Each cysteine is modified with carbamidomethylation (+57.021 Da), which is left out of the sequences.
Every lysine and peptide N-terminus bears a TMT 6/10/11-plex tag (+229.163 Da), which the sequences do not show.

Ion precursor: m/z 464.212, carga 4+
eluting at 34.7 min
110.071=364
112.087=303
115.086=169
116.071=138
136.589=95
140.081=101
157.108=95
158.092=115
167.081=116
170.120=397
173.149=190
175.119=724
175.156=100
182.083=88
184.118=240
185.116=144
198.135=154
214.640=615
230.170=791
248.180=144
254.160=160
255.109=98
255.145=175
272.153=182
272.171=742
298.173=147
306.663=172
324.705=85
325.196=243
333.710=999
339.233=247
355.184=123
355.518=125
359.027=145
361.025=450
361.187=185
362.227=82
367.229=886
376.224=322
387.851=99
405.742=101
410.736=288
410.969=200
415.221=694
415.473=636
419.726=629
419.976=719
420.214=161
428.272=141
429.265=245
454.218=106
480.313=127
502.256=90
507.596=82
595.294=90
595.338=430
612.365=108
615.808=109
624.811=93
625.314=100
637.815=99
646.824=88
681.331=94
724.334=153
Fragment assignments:
175.119	y1
272.171	y2
136.589	y2^2
428.272	y3
214.640	y3^2
272.153	y4^2
367.229	b1
184.118	b1^2
480.313	b2
595.338	b3
298.173	b3^2
376.224	b4^2
157.108	y1-18
158.092	y1-17
254.160	y2-18
255.145	y2-17
306.663	y5-98^2
410.736	b5-98^2
339.233	a1
110.071	imm. H
112.087	imm. R-17
230.170	cleaved tag
Potential peptides:
- HLDRS(ph)PES(ph)DRPR, 99%
Molecular formula: C67[13C]4H119N24[15N]O29P2
Intensity explained: 45%
Cleavages seen: 8 of 11
Source protein: RNA-binding protein 15 (RBM15, Q96T37)
Taxon: Homo sapiens
Residues the ladder does not order: S5-S8

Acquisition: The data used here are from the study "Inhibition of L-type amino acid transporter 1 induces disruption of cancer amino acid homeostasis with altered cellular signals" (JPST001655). This sample is of Homo sapiens origin. Recorded for this sample: material: biliary tract cancer cells; strain: KKU-100; time: 15 min; extract: Fe(III)-IMAC phosphopeptide enrichment. Digestion enzyme: trypsin. For these measurements the instrument was Q Exactive.